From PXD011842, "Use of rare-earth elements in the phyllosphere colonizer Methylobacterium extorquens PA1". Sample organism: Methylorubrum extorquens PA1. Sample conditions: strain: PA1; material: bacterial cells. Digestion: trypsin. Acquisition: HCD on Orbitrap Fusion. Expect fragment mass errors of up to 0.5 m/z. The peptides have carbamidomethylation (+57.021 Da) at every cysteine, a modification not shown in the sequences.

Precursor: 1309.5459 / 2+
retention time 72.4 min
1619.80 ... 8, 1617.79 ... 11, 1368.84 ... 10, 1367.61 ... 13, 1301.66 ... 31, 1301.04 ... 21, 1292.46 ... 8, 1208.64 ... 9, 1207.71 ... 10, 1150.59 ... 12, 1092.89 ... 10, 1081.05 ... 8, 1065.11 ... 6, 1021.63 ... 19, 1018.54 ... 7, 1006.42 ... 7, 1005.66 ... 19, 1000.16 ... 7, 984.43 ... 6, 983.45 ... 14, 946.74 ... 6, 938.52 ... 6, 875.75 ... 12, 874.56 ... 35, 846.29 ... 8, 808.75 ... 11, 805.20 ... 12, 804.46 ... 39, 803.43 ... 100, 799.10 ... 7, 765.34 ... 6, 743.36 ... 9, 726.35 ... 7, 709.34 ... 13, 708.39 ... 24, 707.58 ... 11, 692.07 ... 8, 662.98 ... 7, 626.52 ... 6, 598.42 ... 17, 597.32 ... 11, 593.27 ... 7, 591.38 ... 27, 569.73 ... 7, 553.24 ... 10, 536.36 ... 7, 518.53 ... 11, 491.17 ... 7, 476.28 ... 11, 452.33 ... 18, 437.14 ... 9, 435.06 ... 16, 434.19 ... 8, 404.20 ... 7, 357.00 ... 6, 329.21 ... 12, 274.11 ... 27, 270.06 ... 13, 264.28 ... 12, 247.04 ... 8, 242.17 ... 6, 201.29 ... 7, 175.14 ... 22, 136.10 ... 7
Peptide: QYCTGDYLSYCGEFAPDSTEVR [confident]
Molecular formula: C112H160N28O41S2
Precursor mass error: +1.3 ppm
Matched intensity: 56%
Residues whose order the peaks leave open: Q1-C3, G5-L8, S9-Y10, P16-D17, S18-V21
What each peak is:
immonium Y 136.10
y1 175.14
a2 264.28
b2-H2O or y2 274.11
b3-H2O 434.19
b3-NH3 435.06
b3 452.33
b4-NH3 536.36
b4 553.24
y5 591.38
b5-NH3 593.27
b6-NH3 708.39
b6-NH3 13C 709.34
y7 803.43
y7 13C 804.46
y8 874.56
y8 13C 875.75
y16-H2O(2+) 938.52
b8-H2O 983.45
y9 1021.63
y10 1150.59
y11 1207.71
y11 13C 1208.64
y12 1367.61
y14 1617.79